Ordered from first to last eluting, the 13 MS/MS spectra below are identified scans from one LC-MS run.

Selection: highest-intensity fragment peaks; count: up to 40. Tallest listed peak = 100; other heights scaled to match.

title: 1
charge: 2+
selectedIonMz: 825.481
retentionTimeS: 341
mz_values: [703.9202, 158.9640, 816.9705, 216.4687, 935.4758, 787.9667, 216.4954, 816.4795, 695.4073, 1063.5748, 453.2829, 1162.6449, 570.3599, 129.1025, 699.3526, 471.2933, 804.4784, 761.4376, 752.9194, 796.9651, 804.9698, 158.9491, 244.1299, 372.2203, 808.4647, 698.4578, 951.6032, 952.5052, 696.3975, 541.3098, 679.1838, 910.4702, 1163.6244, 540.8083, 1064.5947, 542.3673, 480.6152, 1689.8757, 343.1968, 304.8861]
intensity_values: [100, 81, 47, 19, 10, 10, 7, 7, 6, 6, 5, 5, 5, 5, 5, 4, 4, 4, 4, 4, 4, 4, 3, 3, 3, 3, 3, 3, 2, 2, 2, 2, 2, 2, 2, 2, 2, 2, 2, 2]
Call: KDKVVKPRPQQNRG, 0.99
Matched intensity: 62%
Matched peaks: b2 = 244.1299; internal DKV = 343.1968; b3 = 372.2203; b4-H2O = 453.2829; b4 = 471.2933; y9^2 = 540.8083; y9^2 13C = 541.3098; a5 = 542.3673; b5 = 570.3599; y12-NH3^2 = 695.4073; b6 = 698.4578; y6 = 699.3526; y12^2 = 703.9202; y13-NH3^2 = 752.9194; y13^2 = 761.4376; b13^2 = 787.9667; parent-H2O^2 = 816.4795; parent-NH3^2 = 816.9705; y8-NH3 = 935.4758; b8 = 951.6032; y8 = 952.5052; y9-NH3 = 1063.5748; y10-NH3 = 1162.6449

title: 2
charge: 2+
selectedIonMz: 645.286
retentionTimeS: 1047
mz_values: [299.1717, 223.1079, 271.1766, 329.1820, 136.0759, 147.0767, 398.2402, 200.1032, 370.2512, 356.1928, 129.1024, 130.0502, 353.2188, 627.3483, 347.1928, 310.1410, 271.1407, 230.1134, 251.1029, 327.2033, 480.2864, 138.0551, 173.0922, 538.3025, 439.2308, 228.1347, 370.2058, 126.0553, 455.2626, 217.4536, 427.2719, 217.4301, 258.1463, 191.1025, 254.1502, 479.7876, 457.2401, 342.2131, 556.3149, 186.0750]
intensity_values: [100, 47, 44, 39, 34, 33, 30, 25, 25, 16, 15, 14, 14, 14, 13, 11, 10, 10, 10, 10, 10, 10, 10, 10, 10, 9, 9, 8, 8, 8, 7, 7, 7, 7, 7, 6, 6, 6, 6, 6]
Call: SYTDKDGVNYQ, 0.90
Matched intensity: 24%
Matched peaks: y1-NH3 = 130.0502; immonium Y = 136.0759; y1 = 147.0767; a2 = 223.1079; b2 = 251.1029; internal GVN = 271.1407; y2 = 310.1410

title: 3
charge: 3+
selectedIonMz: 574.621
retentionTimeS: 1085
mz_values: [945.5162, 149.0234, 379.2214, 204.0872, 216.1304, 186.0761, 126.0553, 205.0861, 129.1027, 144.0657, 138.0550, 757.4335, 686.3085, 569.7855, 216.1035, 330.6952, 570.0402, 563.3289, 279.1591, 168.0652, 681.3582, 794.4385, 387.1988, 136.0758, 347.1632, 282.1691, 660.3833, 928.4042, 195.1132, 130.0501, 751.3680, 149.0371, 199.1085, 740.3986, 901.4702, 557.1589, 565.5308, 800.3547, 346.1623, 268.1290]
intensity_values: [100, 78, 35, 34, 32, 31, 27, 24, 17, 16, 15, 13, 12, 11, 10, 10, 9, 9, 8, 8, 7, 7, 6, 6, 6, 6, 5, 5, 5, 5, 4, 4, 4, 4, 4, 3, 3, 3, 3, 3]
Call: [+42.0106]-SRTPSDNQLENYKK, 0.90
Matched intensity: 11%
Matched peaks: y1-H2O = 129.1027; b1 = 130.0501; immonium Y = 136.0758; b3 = 387.1988; y5 = 681.3582; b6 = 686.3085; y6 = 794.4385; b7 = 800.3547; b8 = 928.4042

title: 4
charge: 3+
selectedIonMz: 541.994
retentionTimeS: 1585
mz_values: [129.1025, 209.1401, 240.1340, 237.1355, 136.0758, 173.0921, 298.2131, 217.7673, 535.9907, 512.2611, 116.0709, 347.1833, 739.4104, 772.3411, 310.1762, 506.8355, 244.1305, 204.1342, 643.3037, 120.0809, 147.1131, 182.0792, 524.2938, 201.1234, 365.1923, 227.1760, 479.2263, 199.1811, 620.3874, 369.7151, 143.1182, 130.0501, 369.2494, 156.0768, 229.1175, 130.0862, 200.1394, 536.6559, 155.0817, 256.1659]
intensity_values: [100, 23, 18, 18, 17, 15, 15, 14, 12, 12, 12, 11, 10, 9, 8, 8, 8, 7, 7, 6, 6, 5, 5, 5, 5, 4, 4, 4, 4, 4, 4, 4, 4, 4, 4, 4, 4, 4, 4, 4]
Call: QAGQNIGAGRKILLGK, 0.90
Matched intensity: 34%
Matched peaks: y1-H2O = 129.1025; y1-NH3 = 130.0862; y1 = 147.1131; y2 = 204.1342; y10^2 = 506.8355; parent-H2O^3 = 535.9907; y12^2 = 620.3874

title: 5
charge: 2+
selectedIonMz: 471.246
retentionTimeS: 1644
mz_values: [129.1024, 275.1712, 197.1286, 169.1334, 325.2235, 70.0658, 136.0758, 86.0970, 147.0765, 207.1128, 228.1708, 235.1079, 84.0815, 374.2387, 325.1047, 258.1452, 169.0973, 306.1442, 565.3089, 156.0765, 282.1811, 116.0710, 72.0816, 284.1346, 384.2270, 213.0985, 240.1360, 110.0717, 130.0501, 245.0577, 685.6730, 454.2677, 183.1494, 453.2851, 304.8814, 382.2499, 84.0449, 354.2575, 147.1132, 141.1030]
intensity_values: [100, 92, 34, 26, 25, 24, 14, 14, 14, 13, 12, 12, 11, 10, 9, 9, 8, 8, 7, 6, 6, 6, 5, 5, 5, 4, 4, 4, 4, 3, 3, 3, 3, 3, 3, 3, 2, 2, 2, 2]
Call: AYAAPAIAGH, 0.99
Matched intensity: 23%
Matched peaks: immonium P = 70.0658; immonium L/I = 86.0970; immonium H = 110.0717; immonium Y = 136.0758; y1 = 156.0765; a2 = 207.1128; y2 = 213.0985; b2 = 235.1079; internal AAP = 240.1360; internal PAI = 282.1811; y3 = 284.1346; b3 = 306.1442; y6 = 565.3089

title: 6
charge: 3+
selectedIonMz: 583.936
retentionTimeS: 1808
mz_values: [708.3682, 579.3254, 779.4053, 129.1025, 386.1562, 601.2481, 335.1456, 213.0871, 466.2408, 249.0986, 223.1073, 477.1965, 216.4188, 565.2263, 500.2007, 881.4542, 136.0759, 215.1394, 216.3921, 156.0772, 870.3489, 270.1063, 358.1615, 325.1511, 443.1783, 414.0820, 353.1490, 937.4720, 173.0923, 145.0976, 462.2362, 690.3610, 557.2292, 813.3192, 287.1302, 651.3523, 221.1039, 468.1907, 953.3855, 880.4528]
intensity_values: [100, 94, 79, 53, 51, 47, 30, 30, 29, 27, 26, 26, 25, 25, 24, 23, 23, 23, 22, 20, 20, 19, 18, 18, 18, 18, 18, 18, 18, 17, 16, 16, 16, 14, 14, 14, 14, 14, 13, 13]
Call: [-17.0265]-QHHGGTPDGTAEIRSFG, 0.99
Matched intensity: 65%
Matched peaks: internal TA-CO = 145.0976; internal TA = 173.0923; b4-H2O^2 = 213.0871; a2 = 221.1039; y2 = 223.1073; b2 = 249.0986; internal PDG = 270.1063; a3 = 358.1615; b3 = 386.1562; b4 = 443.1783; y4 = 466.2408; b10-H2O^2 = 477.1965; b5 = 500.2007; y5 = 579.3254; b6 = 601.2481; y6-H2O = 690.3610; y6 = 708.3682; y7 = 779.4053; b9 = 870.3489; y8 = 880.4528; y9 = 937.4720; b10-H2O = 953.3855

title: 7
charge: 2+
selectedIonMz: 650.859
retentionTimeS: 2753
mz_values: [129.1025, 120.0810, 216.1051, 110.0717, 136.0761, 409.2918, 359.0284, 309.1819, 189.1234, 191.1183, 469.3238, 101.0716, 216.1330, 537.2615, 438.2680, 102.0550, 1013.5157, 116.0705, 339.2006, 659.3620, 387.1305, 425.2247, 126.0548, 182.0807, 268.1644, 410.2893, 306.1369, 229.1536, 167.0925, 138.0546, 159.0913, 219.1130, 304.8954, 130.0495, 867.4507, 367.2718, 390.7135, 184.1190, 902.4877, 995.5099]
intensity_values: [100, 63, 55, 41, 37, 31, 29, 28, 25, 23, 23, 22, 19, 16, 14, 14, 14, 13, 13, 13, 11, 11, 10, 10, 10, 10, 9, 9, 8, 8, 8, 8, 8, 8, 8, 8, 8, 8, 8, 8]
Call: APAVVTATSSQVVA, 0.90
Matched intensity: 13%
Matched peaks: immonium Q = 101.0716; y2 = 189.1234; b4 = 339.2006; b5 = 438.2680; b10-H2O = 867.4507; b11-H2O = 995.5099; b11 = 1013.5157

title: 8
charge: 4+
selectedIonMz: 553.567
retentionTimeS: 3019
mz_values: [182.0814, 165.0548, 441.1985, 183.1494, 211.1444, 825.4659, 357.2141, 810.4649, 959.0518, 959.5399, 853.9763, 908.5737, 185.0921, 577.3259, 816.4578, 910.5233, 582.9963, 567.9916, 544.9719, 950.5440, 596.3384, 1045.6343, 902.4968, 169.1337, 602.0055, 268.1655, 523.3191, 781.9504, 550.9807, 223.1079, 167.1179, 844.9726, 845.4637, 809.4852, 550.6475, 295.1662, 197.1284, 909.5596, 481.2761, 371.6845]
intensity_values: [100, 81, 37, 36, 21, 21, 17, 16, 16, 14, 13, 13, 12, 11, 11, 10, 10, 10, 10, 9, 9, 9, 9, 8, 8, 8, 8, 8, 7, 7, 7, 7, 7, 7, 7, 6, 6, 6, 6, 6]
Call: [+42.0106]-AAVQRKLVHKQFNSPIGLY, 0.99
Matched intensity: 40%
Matched peaks: y1 = 182.0814; b2 = 185.0921; internal PIG = 268.1655; y2 = 295.1662; b9^2 = 523.3191; b14^3 = 550.6475; b14^3 13C = 550.9807; b15^3 = 582.9963; b13^2 = 781.9504; b14-H2O^2 = 816.4578; b14^2 = 825.4659; b8 = 908.5737; b17-NH3^2 = 950.5440; b17^2 = 959.0518; b9 = 1045.6343

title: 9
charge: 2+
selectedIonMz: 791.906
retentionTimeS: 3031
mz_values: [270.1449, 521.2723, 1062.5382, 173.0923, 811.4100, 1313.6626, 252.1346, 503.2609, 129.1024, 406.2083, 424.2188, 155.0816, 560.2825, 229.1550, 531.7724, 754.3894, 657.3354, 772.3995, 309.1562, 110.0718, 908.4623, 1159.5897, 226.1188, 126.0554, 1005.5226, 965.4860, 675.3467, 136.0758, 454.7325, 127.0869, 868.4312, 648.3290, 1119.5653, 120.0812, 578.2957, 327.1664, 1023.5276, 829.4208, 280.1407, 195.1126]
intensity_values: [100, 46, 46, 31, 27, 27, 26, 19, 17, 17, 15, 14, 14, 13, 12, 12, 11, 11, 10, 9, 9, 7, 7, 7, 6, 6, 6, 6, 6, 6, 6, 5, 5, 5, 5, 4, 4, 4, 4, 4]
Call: GPPGPPGPPGPPGPPGPPG, 0.98
Matched intensity: 82%
Matched peaks: a2 = 127.0869; b2 = 155.0816; y2 = 173.0923; internal PP = 195.1126; b3 = 252.1346; y3 = 270.1449; b4 = 309.1562; y4 = 327.1664; b5 = 406.2083; y5 = 424.2188; b6 = 503.2609; y6 = 521.2723; b7 = 560.2825; y7 = 578.2957; b8 = 657.3354; y8 = 675.3467; b9 = 754.3894; y9 = 772.3995; b10 = 811.4100; y10 = 829.4208; b11 = 908.4623; b12 = 1005.5226; y12 = 1023.5276; b13 = 1062.5382; b14 = 1159.5897; b16 = 1313.6626

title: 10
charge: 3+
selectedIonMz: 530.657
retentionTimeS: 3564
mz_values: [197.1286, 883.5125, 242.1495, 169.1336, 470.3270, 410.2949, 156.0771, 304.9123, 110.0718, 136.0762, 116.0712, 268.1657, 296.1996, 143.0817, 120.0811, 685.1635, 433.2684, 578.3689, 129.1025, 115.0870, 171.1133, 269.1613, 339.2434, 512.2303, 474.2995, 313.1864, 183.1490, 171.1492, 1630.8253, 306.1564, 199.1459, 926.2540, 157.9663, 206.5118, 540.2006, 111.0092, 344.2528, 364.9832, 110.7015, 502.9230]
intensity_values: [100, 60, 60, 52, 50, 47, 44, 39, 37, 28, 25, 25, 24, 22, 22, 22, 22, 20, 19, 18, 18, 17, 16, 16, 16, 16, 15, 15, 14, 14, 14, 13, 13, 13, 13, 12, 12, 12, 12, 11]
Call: AAVVAPVVPAHPVLLH, 0.90
Matched intensity: 34%
Matched peaks: immonium H = 110.0718; a2 = 115.0870; b2 = 143.0817; y1 = 156.0771; b3 = 242.1495; internal VAP = 268.1657; y2 = 269.1613; internal PVV = 296.1996; internal PAH = 306.1564; y5 = 578.3689; y8 = 883.5125

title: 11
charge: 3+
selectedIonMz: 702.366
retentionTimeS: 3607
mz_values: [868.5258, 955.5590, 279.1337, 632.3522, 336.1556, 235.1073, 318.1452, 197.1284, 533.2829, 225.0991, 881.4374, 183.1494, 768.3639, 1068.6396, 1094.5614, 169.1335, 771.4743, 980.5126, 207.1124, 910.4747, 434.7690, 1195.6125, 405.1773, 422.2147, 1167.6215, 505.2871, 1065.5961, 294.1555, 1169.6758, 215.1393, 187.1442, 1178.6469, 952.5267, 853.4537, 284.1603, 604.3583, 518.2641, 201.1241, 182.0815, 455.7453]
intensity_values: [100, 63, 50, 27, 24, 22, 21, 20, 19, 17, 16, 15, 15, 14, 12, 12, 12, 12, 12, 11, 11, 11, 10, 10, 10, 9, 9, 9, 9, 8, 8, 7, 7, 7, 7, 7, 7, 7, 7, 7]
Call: [-17.0265]-QINGESRIVGGTPIQGHVPY, 0.90
Matched intensity: 38%
Matched peaks: y1 = 182.0815; a2 = 197.1284; b2-H2O = 207.1124; y2 = 279.1337; internal GHV = 294.1555; internal QGHV = 422.2147; y8^2 = 455.7453; internal PIQGH = 533.2829; internal PIQGHV = 632.3522; b7 = 768.3639; a8 = 853.4537; b8 = 881.4374; y8 = 910.4747; a9 = 952.5267; b9 = 980.5126; b11 = 1094.5614; b12 = 1195.6125

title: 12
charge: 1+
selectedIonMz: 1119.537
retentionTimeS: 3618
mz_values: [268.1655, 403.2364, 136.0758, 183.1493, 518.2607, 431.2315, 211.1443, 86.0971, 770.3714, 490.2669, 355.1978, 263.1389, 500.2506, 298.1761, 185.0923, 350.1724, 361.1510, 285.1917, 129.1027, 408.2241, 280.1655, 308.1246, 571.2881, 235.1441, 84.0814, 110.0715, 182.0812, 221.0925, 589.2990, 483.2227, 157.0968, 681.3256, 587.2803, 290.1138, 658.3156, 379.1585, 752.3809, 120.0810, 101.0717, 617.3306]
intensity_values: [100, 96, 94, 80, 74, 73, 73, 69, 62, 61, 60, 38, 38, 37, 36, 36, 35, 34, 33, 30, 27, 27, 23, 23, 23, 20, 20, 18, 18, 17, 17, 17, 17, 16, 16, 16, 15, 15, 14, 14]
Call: YVSPLGYSAY, 0.90
Matched intensity: 52%
Matched peaks: immonium L/I = 86.0971; immonium Y = 136.0758; y1 = 182.0812; a2 = 235.1441; b2 = 263.1389; internal PLG = 268.1655; internal SPL-H2O = 280.1655; internal GYS-H2O = 290.1138; internal SPL = 298.1761; internal GYS = 308.1246; b3 = 350.1724; internal SPLG = 355.1978; internal GYSA = 379.1585; internal PLGY = 431.2315; internal PLGYS = 518.2607; internal PLGYSA = 589.2990; b6 = 617.3306; y7 = 770.3714

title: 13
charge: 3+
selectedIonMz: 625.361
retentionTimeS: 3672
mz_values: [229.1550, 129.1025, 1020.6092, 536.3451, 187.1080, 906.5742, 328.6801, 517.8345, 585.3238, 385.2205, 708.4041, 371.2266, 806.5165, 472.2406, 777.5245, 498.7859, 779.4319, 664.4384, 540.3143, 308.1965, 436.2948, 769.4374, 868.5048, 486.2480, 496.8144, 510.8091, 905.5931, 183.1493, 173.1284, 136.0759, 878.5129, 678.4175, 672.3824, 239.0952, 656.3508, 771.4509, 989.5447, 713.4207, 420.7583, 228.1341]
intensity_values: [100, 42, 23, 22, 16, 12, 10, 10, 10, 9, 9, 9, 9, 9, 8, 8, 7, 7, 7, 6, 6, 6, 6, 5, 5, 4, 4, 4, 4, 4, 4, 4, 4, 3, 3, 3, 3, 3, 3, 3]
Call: PPPGHIGLVQVAPAHGTLL, 0.90
Matched intensity: 17%
Matched peaks: b7^2 = 328.6801; b8^2 = 385.2205; b5 = 486.2480; b10^2 = 498.7859; y5 = 540.3143; b7 = 656.3508; y7 = 708.4041; b8 = 769.4374; b9 = 868.5048; y9 = 878.5129; y10-NH3 = 989.5447

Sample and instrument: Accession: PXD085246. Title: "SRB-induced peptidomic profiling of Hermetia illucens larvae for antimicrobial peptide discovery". Sample origin: Hermetia illucens. Whole larvae collected 24 h after injection were ground in liquid nitrogen and lysed in 8 M urea with protease inhibitor, sonicated and centrifuged; peptides were collected by ultrafiltration and analysed by EASY-nLC 1200 nanoLC-MS/MS on a Q Exactive HF-X. Experimental condition: material: whole larvae; time: fifth-instar larvae, 24 h after challenge; treatment: untreated control; extract: 8 M urea lysate, ultrafiltration filtrate (peptides). Peptides analyzed as is, no protease digest. Fragmentation by HCD; spectra measured on Q Exactive HF-X.